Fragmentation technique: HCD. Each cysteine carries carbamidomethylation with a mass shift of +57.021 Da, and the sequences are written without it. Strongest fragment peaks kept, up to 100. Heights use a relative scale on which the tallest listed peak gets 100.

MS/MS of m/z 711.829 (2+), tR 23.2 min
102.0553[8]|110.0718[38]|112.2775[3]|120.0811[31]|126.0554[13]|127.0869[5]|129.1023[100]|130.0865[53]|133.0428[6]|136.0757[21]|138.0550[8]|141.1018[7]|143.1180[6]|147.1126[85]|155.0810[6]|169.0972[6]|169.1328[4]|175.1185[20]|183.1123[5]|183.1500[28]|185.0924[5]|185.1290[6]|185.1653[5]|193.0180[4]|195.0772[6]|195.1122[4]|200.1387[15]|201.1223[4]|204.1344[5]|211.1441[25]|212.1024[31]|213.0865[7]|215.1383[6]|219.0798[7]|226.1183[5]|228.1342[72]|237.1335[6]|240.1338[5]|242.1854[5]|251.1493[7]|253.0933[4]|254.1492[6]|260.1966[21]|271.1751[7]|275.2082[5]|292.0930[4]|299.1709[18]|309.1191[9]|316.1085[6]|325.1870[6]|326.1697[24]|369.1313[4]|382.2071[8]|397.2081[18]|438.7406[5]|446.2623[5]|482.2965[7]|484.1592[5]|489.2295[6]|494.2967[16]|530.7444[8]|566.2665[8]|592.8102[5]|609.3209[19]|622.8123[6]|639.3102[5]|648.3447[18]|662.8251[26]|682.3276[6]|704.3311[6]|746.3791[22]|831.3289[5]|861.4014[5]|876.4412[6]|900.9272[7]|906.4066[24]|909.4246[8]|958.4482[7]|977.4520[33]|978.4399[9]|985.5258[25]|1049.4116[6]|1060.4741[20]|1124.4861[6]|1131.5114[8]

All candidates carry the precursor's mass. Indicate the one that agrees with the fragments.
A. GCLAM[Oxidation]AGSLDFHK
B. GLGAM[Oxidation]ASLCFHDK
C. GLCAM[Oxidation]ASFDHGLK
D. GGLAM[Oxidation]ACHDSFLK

GGLAM[Oxidation]ACHDSFLK, candidate D. The b and y ion matches total 2 for A, 7 for B, 2 for C and 11 for D.

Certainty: 99%
Fragment matches: 110.0718 (imm(H)), 120.0811 (imm(F)), 129.1023 (y_1-H2O), 130.0865 (y_1-NH3), 133.0428 (imm(C(cam))), 147.1126 (y_1), 200.1387 (a_3), 228.1342 (b_3), 242.1854 (y_2-H2O), 260.1966 (y_2), 271.1751 (a_4), 299.1709 (b_4), 369.1313 (int(ACH)), 382.2071 (b_5-CH4SO), 484.1592 (int(ACHD)), 489.2295 (y_8²⁺), 494.2967 (y_4), 609.3209 (y_5), 746.3791 (y_6), 906.4066 (y_7), 977.4520 (y_8), 1124.4861 (y_9)